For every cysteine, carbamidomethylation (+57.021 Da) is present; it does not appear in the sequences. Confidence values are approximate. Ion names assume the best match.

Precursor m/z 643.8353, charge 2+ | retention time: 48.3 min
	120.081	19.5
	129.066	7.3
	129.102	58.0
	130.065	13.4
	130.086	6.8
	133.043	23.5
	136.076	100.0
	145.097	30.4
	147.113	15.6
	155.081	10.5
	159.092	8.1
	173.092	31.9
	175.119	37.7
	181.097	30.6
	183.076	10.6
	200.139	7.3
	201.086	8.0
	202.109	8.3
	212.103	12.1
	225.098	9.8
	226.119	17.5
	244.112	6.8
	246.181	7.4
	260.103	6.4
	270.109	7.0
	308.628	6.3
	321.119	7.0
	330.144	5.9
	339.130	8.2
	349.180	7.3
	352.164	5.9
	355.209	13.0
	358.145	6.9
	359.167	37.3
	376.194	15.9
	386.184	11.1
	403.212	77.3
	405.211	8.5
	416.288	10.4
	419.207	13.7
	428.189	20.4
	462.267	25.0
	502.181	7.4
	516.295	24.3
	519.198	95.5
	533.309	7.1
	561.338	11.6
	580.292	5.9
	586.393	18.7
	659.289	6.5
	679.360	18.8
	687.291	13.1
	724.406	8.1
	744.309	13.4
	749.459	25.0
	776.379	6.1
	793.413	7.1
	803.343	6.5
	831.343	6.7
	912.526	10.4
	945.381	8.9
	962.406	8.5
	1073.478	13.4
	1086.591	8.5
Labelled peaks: 136.076 = imm. Y, 129.102 = y1-H2O, 173.092 = a2, 749.459 = y7, 586.393 = y6, 147.113 = y1, 183.076 = b2-H2O, 912.526 = y8, 416.288 = y4, 1086.591 = y10, 405.211 = internal-YAVA, 201.086 = b2, 246.181 = y2, 270.109 = b3-H2O, 130.086 = y1-NH3
Possible peptides: {"EASSYYAVAVVK": 0.95}
Modified residues: none | Molecular formula: C59H91N13O19 | Precursor error: +0.5 ppm | Explained intensity: 30% | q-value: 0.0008 | Order not fixed by the main ion series: E1-A2, A7-V8, A9-V10

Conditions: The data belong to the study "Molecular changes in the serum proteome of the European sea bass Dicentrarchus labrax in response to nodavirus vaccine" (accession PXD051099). Sampled organism(s): Dicentrarchus labrax. Conditions of this sample: material: blood serum. Digest: trypsin. Which instrument? Orbitrap Exploris 480.